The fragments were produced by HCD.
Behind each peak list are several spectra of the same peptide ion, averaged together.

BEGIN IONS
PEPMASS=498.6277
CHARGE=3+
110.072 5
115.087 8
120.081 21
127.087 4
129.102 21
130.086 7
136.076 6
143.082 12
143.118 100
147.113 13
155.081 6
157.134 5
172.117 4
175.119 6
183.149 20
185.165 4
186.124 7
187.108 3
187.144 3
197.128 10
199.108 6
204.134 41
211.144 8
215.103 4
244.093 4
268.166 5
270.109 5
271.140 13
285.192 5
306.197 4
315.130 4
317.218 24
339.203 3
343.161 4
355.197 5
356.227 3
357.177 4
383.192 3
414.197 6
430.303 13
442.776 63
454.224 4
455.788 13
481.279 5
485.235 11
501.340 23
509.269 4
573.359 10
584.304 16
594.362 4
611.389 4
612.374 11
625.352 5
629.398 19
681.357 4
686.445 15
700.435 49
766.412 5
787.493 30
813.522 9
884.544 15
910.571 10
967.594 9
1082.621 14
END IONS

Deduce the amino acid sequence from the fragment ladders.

Given a precursor m/z of 498.6277 and a charge of 3+, the neutral mass equals 1492.861 Da.

y series (read from the C-terminus; start 19.018, water plus a proton):
y1 147.113: +128.095 = K
y2 204.134: +57.021 = G
y3 317.218: +113.084 = L/I
y4 430.303: +113.085 = L/I
y5 501.340: +71.037 = A
y6 629.398: +128.058 = Q
y7 700.435: +71.037 = A
y8 813.522: +113.087 = L/I
y9 910.571: +97.049 = P
y10 967.594: +57.023 = G
y11 1082.621: +115.027 = tentatively D
Whole peptide (MH+) minus the last y ion: 411.25 = residues not identified by this step

b series (read from the N-terminus; start 1.007, a proton):
b(n) 584.304: +583.297 = residues not identified by this step
b(n) 681.357: +97.053 = P

Reading, N- to C-terminus: [gap 411.25][gap 115.027]GPLAQALLGK (unresolved stretches are given as masses). Leu and Ile weigh the same, so both are written L.

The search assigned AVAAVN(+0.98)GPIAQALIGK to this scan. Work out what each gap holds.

Gap 411.25 -> AVAAV (411.248)
Gap 115.027 -> N(+0.98) (115.027)
The peptide's calculated mass is 1492.861 Da.

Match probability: 99%
Peak annotations: internal AA-CO (115.09) | internal GP-CO (127.09) | y1-H2O (129.10) | y1-NH3 (130.09) | internal AA (143.08) | a2 (143.12) | y1 (147.11) | internal GP (155.08) | internal PI-CO (183.15) | y2-H2O (186.12) | y2-NH3 (187.11) | y2 (204.13) | internal PI (211.14) | internal VN(+0.98) (215.10) | internal GPI (268.17) | internal N(+0.98)GP (270.11) | internal AQA (271.14) | y3 (317.22) | internal GPIA (339.20) | internal AVN(+0.98)G (343.16) | internal AAVN(+0.98) (357.18) | internal N(+0.98)GPI (383.19) | y4 (430.30) | y9²⁺ (455.79) | internal PIAQA (481.28) | y5 (501.34) | b6-H2O (509.27) | b7 (584.30) | internal PIAQAL (594.36) | y6-NH3 (612.37) | y6 (629.40) | b8 (681.36) | y7 (700.44) | y8 (813.52) | y9 (910.57) | y10 (967.59) | y11 (1082.62)